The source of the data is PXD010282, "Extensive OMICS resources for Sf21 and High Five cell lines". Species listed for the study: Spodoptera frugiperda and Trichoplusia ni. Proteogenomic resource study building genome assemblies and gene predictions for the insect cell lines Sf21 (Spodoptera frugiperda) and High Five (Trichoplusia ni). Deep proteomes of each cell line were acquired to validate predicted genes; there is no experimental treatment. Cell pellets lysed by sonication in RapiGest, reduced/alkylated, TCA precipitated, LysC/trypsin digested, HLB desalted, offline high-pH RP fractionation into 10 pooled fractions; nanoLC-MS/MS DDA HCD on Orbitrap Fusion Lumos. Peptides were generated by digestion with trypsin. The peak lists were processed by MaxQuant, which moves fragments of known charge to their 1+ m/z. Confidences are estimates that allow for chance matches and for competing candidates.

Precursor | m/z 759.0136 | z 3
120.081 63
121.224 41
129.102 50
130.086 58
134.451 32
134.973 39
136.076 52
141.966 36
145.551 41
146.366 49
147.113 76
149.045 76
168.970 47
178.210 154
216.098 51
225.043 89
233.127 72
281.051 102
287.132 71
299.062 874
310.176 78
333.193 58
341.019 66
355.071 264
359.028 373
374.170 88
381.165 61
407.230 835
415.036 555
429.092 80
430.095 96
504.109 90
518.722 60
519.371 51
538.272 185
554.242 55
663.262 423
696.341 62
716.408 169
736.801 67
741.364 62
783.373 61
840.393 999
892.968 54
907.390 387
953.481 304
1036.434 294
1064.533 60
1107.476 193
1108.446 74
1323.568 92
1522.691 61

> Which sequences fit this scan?
KEM[Oxidation]EEPFEASQIGSSAMPYK (99%)

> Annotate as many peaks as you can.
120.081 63 Imm-F
121.224 41 ?
129.102 50 y1-H2O
130.086 58 y1-NH3
134.451 32 ?
134.973 39 ?
136.076 52 Imm-Y
141.966 36 ?
145.551 41 ?
146.366 49 ?
147.113 76 y1
149.045 76 ?
168.970 47 ?
178.210 154 ?
216.098 51 int SQ
225.043 89 ?
233.127 72 ?
281.051 102 ?
287.132 71 ?
299.062 874 ?
310.176 78 y2
333.193 58 ?
341.019 66 ?
355.071 264 ?
359.028 373 ?
374.170 88 int EPF
381.165 61 ?
407.230 835 y3
415.036 555 ?
429.092 80 ?
430.095 96 ?
504.109 90 ?
518.722 60 b8++
519.371 51 ?
538.272 185 y4
554.242 55 b9++
663.262 423 b5
696.341 62 y6
716.408 169 ?
736.801 67 ?
741.364 62 ?
783.373 61 y7
840.393 999 y8
892.968 54 ?
907.390 387 b7
953.481 304 y9
1036.434 294 b8
1064.533 60 ?
1107.476 193 b9
1108.446 74 ?
1323.568 92 ?
1522.691 61 ?

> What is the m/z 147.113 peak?
m/z 147.113 represents y1, namely the last residue (K), charge 1+.

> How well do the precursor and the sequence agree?
Referenced to the computed m/z of 759.0134, the error is +0.2 ppm.

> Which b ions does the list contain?
b5, b7, b8 and b9.

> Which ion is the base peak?
m/z 840.393 is labelled y8, which refers to the last 8 residues (GSSAMPYK), charge 1+.